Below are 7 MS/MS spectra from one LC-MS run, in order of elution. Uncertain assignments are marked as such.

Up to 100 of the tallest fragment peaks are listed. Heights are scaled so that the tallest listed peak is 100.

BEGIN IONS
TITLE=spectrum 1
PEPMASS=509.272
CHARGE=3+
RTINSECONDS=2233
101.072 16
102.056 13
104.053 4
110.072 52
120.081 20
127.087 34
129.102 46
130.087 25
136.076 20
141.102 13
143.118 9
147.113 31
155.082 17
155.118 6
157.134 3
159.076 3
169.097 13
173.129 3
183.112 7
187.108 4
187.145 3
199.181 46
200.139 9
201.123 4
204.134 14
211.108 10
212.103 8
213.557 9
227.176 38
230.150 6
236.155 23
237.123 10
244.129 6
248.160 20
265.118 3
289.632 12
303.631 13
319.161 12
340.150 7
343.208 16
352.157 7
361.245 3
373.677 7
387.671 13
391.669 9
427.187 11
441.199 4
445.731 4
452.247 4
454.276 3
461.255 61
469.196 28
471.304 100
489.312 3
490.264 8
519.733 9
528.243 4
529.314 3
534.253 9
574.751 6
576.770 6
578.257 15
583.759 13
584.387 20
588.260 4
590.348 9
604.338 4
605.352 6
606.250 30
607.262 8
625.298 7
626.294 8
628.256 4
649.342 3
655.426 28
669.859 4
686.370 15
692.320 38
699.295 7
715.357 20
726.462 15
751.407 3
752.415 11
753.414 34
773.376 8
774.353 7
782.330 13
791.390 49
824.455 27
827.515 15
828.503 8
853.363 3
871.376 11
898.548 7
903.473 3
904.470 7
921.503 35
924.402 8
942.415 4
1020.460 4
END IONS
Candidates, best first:
1. GPGSEEAATAALPARK [0.99]
Cleavages seen: 10 of 15 | Species: Mus musculus | Order not fixed by the main ion series: S4-A7, P13-R15
Assigned peaks: 147.113 y1+; 471.304 y4+; 236.155 y4++; 584.387 y5+; 655.426 y6+; 726.462 y7+; 827.515 y8+; 898.548 y9+; 686.370 y14++; 490.264 y15+++; 155.082 b2+; 212.103 b3+; 628.256 b7+; 699.295 b8+; 871.376 b10+; 942.415 b11+; 129.102 y1-H2O+; 130.087 y1-NH3+; 454.276 y4-NH3+; 649.342 y13-NH3++; 782.330 b9-H2O+; 853.363 b10-H2O+; 924.402 b11-H2O+; 127.087 a2+; 244.129 int(AAT); 102.056 imm E

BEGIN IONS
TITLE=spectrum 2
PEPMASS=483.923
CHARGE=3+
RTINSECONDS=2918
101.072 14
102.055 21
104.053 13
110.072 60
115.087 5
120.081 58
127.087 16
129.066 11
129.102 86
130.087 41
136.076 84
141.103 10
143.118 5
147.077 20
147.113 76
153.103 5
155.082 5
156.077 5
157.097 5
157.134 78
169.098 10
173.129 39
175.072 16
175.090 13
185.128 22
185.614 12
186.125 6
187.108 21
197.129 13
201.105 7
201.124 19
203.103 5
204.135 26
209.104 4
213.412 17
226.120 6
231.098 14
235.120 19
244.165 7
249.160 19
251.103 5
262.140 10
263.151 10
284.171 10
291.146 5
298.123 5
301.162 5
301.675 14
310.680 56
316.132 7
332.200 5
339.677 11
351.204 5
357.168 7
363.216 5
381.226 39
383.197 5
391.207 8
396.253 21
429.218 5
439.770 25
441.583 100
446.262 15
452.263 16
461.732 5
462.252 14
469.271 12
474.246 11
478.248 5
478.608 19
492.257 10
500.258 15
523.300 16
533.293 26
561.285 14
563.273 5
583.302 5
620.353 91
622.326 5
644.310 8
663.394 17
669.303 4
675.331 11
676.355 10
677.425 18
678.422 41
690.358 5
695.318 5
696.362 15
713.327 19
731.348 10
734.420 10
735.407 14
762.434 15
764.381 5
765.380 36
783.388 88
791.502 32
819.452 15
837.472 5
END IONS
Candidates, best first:
1. PMSLASGSVPAAPHK [0.99]
Cleavages seen: 11 of 14 | Species: Mus musculus | Order not fixed by the main ion series: P1-S3, S6-G7
Assigned peaks: 147.113 y1+; 284.171 y2+; 381.226 y3+; 452.263 y4+; 523.300 y5+; 620.353 y6+; 310.680 y6++; 316.132 b3+; 429.218 b4+; 500.258 b5+; 644.310 b7+; 731.348 b8+; 129.102 y1-H2O+; 130.087 y1-NH3+; 363.216 y3-H2O+; 298.123 b3-H2O+; 713.327 b8-H2O+; 201.105 a2+; 478.248 p-NH3+++; 474.246 int(PAAPH); 104.053 imm M; 110.072 imm H

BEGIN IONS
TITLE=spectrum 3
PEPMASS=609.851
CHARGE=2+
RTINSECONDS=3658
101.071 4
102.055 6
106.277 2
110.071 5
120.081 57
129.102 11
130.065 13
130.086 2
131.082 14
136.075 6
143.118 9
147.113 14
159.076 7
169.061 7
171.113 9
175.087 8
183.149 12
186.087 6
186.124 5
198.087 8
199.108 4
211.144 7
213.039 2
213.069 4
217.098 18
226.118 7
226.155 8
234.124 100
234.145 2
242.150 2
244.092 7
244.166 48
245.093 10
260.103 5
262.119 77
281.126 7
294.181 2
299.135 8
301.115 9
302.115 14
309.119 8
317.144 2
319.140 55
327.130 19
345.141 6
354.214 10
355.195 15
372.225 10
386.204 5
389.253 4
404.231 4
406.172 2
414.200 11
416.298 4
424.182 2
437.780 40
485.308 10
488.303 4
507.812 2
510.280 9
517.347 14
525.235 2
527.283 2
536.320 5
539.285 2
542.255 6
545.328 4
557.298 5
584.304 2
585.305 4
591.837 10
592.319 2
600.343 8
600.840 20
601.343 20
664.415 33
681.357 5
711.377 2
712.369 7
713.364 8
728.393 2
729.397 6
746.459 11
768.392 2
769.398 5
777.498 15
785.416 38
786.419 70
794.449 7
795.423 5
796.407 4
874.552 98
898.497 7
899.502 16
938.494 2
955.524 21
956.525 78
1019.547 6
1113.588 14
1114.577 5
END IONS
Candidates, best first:
1. EGGTPLFTLRK [0.90]
Cleavages seen: 8 of 10 | Species: Mus musculus | Order not fixed by the main ion series: L9-R10
Assigned peaks: 147.113 y1+; 416.298 y3+; 517.347 y4+; 664.415 y5+; 777.498 y6+; 389.253 y6++; 874.552 y7+; 437.780 y7++; 488.303 y8++; 545.328 y10++; 244.092 b3+; 345.141 b4+; 129.102 y1-H2O+; 130.086 y1-NH3+; 507.812 y9-H2O++; 536.320 y10-H2O++; 169.061 b2-H2O+; 327.130 b4-H2O+; 424.182 b5-H2O+; 102.055 a1+; 159.076 a2+; 317.144 a4+; 600.840 p-H2O++; 120.081 imm F; 601.343 p-H2O++ isotope

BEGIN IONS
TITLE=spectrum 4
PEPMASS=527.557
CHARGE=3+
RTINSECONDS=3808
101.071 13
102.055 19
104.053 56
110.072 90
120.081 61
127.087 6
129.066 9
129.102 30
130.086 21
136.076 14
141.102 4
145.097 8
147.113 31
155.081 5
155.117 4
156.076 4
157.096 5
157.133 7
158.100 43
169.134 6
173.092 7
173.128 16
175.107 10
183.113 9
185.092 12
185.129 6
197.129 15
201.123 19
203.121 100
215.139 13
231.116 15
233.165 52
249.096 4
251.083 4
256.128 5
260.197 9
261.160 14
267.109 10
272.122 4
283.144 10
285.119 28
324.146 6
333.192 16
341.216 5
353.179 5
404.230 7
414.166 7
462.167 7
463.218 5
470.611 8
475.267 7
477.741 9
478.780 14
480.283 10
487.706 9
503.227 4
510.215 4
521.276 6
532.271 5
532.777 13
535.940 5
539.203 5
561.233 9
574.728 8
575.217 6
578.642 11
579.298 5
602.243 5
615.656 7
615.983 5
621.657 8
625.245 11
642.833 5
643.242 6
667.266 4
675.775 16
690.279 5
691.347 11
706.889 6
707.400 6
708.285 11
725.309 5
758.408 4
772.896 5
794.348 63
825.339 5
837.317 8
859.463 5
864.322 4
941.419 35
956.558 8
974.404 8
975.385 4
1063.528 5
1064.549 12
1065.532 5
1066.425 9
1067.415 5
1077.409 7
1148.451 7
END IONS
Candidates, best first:
1. MVTTACHEFFEHE [0.95]
Cleavages seen: 9 of 12 | Species: Mus musculus | Order not fixed by the main ion series: H7-F9, H12-E13
Assigned peaks: 285.119 y2+; 414.166 y3+; 561.233 y4+; 974.404 y7+; 487.706 y7++; 1077.409 y8+; 539.203 y8++; 1148.451 y9+; 574.728 y9++; 625.245 y10++; 675.775 y11++; 725.309 y12++; 231.116 b2+; 267.109 y2-H2O+; 690.279 y5-H2O+; 203.121 a2+; 102.055 imm E; 104.053 imm M; 110.072 imm H; 120.081 imm F

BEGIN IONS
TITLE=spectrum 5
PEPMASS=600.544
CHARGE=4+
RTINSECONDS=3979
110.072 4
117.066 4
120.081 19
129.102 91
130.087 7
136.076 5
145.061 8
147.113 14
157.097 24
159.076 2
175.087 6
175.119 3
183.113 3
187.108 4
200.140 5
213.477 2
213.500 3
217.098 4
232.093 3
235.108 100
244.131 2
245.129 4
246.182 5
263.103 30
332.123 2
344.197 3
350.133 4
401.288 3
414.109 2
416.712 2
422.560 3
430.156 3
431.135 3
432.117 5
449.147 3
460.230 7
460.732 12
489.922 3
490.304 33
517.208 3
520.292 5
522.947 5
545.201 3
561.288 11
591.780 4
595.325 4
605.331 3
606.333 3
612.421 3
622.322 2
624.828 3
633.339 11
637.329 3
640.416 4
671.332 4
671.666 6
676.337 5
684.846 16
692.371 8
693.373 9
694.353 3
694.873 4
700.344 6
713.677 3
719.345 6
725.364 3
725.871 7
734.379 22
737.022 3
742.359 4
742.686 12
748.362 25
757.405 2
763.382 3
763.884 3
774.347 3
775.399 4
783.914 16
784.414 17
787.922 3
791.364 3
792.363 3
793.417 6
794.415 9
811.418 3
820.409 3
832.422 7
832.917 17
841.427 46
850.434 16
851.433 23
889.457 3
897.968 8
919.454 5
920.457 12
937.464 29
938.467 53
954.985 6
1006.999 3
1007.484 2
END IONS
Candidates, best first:
1. GVSGSCNIDVVCPEGD(-18.01)GRRDIIR [0.40]
2. GVSGSCNIDVVCPEGDGRRD(-18.01)IIR [0.40]
Species: Achromobacter lyticus
Assigned peaks for the leading candidate: 175.119 y1+; 401.288 y3+; 520.292 y9++; 633.339 y11++; 422.560 y11+++; 684.846 y12++; 734.379 y13++; 489.922 y13+++; 783.914 y14++; 522.947 y14+++; 841.427 y15++; 561.288 y15+++; 897.968 y16++; 954.985 y17++; 671.332 y18+++; 700.344 y19+++; 719.345 y20+++; 748.362 y21+++; 157.097 b2+; 244.131 b3+; 742.359 b22+++; 624.828 y11-NH3++; 676.337 y12-NH3++; 725.871 y13-NH3++; 775.399 y14-NH3++; 832.422 y15-H2O++; 832.917 y15-NH3++; 889.457 y16-NH3++; 129.102 a2+; 232.093 int(SGS); 671.666 y18+++ isotope; 784.414 y14++ isotope

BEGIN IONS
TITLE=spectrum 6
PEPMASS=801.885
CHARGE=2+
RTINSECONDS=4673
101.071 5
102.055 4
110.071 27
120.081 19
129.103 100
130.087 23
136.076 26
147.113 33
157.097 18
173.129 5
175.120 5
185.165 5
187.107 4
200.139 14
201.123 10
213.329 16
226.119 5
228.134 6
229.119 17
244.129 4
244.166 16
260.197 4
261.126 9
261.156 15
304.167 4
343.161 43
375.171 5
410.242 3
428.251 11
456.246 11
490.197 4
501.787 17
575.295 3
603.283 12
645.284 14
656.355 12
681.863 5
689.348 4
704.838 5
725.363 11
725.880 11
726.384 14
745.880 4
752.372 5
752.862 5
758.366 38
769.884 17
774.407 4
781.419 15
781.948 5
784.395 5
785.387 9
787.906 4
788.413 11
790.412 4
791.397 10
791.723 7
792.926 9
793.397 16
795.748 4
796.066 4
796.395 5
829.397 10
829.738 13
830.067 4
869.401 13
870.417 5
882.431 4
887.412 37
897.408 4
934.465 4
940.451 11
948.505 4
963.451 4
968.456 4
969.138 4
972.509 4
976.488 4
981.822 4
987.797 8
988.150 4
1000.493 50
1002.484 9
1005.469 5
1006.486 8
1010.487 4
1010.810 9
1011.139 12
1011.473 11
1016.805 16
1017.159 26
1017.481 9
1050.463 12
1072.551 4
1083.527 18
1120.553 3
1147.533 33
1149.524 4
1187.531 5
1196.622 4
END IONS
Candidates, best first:
1. LDNLM(+15.99)LELD(-18.01)GTENK [0.45]
2. LDNLM(+15.99)LELDGT(-18.01)ENK [0.25]
3. LDNLM(+15.99)LELDGTE(-18.01)NK [0.15]
Species: Mus musculus
Assigned peaks for the leading candidate: 147.113 y1+; 261.156 y2+; 645.284 y6+; 758.366 y7+; 887.412 y8+; 1000.493 y9+; 1147.533 y10+; 229.119 b2+; 343.161 b3+; 456.246 b4+; 603.283 b5+; 129.103 y1-H2O+; 130.087 y1-NH3+; 244.129 y2-NH3+; 869.401 y8-H2O+; 1083.527 y10-CH4SO+; 1196.622 y11-CH4SO+; 201.123 a2+; 428.251 a4+; 769.884 p-CH4SO++; 375.171 int(NLM(+15.99)); 490.197 int(DNLM(+15.99)); 102.055 imm E

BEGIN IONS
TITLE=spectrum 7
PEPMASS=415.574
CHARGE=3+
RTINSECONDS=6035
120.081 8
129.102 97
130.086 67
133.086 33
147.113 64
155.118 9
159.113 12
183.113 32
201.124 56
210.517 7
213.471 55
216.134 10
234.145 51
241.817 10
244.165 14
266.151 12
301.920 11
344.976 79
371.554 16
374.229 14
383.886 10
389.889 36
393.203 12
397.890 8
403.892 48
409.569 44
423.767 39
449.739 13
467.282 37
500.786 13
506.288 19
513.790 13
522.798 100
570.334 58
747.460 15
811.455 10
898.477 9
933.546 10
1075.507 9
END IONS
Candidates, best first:
1. D(-18.01)LTSVMRLLSK [0.55]
2. DLT(-18.01)SVMRLLSK [0.30]
Species: Mus musculus
Assigned peaks for the leading candidate: 147.113 y1+; 234.145 y2+; 747.460 y6+; 374.229 y6++; 423.767 y7++; 933.546 y8+; 467.282 y8++; 393.203 b7++; 898.477 b8+; 449.739 b8++; 506.288 b9++; 129.102 y1-H2O+; 130.086 y1-NH3+; 216.134 y2-H2O+; 183.113 a2+; 409.569 p-H2O+++

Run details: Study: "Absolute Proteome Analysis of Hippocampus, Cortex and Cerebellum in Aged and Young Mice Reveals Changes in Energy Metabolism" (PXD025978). Source organism: Mus musculus. Label-free total protein approach proteomics comparing young (1 month) and aged (22 month) mouse brains. Hippocampus, frontal cortex and cerebellum from five animals per age group were analysed to assess age-related changes in energy metabolism and neurotransmission proteins. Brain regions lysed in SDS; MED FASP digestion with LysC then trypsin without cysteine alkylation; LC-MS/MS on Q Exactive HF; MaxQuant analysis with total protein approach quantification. The sample: strain: C57BL/10J; extract: SDS lysate, MED FASP LysC and trypsin digest. The digesting enzyme was trypsin. For these measurements the instrument was Q Exactive HF and fragmentation was done by HCD.